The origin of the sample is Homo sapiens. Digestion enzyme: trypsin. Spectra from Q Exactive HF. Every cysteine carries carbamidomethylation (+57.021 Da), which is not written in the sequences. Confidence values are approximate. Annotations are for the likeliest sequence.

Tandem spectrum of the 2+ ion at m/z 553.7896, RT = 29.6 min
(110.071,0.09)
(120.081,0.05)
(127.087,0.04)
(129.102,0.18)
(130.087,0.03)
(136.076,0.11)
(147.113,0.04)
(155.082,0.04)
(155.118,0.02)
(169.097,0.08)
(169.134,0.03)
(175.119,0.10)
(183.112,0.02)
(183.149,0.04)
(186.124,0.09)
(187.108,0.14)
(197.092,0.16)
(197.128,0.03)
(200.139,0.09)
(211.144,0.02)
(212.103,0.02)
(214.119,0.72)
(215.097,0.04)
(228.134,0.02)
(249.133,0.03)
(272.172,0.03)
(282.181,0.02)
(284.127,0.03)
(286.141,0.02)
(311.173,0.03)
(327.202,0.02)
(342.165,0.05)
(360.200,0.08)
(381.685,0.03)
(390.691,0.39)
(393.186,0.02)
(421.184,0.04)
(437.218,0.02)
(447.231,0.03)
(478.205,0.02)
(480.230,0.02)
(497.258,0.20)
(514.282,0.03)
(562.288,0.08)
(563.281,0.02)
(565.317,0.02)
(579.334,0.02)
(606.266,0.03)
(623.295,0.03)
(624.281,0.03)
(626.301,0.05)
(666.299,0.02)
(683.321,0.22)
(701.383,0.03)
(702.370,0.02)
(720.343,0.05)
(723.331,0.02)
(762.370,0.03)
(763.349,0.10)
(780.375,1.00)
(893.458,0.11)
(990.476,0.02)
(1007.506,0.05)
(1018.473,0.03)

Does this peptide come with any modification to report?
No, none to report.

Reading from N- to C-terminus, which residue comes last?
R (arginine).

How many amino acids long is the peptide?
The peptide is 10 residues long.

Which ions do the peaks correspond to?
175.119,y1+ +R
360.200,y3+ +GQ
497.258,y4+ +H
626.301,y5+ +E
683.321,y6+ +G
342.165,y6++
780.375,y7+ +P
390.691,y7++
893.458,y8+ +L
447.231,y8++
1007.506,y9+ +N
214.119,b2+ +VN
327.202,b3+ +L
480.230,y4-NH3+
666.299,y6-NH3+
762.370,y7-H2O+
763.349,y7-NH3+
381.685,y7-H2O++
990.476,y9-NH3+
197.092,b2-NH3+
186.124,a2+
127.087,internal-PG-CO
155.082,internal-PG
183.149,internal-LP-CO
200.139,internal-NL-CO
211.144,internal-LP
228.134,internal-NL
284.127,internal-PGE
421.184,internal-PGEH
478.205,internal-PGEHG
606.266,internal-PGEHGQ
110.071,H immonium

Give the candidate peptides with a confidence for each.
#1 VNLPGEHGQR | 99%

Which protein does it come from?
Fibronectin (FN1, P02751), residues 944 to 953.